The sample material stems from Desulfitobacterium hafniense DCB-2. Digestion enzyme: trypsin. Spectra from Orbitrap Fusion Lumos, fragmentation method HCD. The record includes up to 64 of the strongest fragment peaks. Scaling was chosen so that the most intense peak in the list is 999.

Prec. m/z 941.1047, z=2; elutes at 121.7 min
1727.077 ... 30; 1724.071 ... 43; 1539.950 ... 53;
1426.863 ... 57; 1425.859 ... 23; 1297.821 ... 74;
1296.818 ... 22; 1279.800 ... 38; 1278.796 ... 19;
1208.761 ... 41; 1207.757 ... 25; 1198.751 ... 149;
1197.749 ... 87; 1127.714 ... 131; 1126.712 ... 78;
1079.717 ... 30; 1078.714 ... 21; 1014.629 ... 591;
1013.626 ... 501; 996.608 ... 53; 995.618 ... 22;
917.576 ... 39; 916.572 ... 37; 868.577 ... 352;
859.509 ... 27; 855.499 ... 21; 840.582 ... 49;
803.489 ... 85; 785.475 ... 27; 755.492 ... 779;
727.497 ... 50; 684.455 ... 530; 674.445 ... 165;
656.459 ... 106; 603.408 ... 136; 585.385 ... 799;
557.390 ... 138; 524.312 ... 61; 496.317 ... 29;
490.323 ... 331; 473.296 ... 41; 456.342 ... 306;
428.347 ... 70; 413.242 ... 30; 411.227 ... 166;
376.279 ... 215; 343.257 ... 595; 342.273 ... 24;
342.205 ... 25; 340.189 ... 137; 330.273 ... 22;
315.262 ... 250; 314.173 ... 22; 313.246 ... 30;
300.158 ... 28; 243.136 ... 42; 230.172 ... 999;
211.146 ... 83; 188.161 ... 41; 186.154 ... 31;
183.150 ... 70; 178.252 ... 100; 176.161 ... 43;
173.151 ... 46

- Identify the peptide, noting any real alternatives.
  (tmt)-LIEVALPLEAINK(tmt)
Estimated confidence: 99%

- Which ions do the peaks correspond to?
  183.150 internal-LP-CO, 211.146 internal-LP, 230.172 whole tag, 243.136 internal-IE, 300.158 internal-EVA, 314.173 internal-LEA, 315.262 a1, 340.189 internal-PLE, 342.205 internal-IEV, 343.257 b1, 376.279 y1, 411.227 internal-PLEA, 413.242 internal-IEVA, 428.347 a2, 456.342 b2, 473.296 y2-NH3, 490.323 y2, 524.312 internal-PLEAI, 557.390 a3, 585.385 b3, 603.408 y3, 656.459 a4, 674.445 y4, 684.455 b4, 727.497 a5, 755.492 b5, 785.475 y5-H2O, 803.489 y5, 840.582 a6, 868.577 b6, 916.572 y6, 917.576 y6 13C, 995.618 y7-H2O, 996.608 y7-NH3, 1013.626 y7, 1014.629 y7 13C, 1078.714 b8, 1126.712 y8, 1197.749 y9, 1207.757 b9, 1278.796 b10, 1279.800 y10-NH3, 1296.818 y10, 1425.859 y11

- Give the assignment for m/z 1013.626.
  The signal at m/z 1013.626 corresponds to y7, namely the last 7 residues (PLEAINK), charge 1+.

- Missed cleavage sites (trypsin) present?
  No, none.

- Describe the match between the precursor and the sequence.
  We calculate m/z 941.0949, so the error is +10.4 ppm.

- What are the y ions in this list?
  y1, y2, y3, y4, y5, y6, y7, y8, y9, y10 and y11.